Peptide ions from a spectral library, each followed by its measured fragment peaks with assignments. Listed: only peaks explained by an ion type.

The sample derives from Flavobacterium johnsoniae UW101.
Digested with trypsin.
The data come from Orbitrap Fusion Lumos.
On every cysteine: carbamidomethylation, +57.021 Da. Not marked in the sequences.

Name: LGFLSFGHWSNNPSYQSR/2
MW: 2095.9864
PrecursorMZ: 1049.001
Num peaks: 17
175.119 20 y1
262.151 12 y2
318.181 26 b3
553.274 13 y4
688.309 19 y11²⁺
720.331 14 y6-NH3
737.359 55 y6
831.452 18 a8
851.403 28 y7
859.445 19 b8
965.445 23 y8
1052.477 100 y9
1238.557 92 y10
1375.613 39 y11
1432.638 60 y12
1579.712 24 y13
1666.728 30 y14
Reliability: 99%

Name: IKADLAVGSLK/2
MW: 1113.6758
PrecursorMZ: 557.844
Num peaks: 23
129.102 100 y1-H2O
130.085 4 y1-NH3
147.112 7 y1
201.123 10 int SL
228.134 6 int AVG
229.117 11 int DL
242.185 9 b2
300.155 5 int ADL
313.223 5 b3
315.166 6 int KAD
371.192 9 int ADLA
386.241 3 y4-H2O
404.249 12 y4
492.788 5 y10-NH3²⁺
501.303 26 y10²⁺
503.318 5 y5
549.331 3 p-NH3²⁺
574.354 7 y6
687.439 11 y7
802.466 14 y8
855.490 8 b9
873.502 78 y9
1001.594 7 y10
Reliability: 99%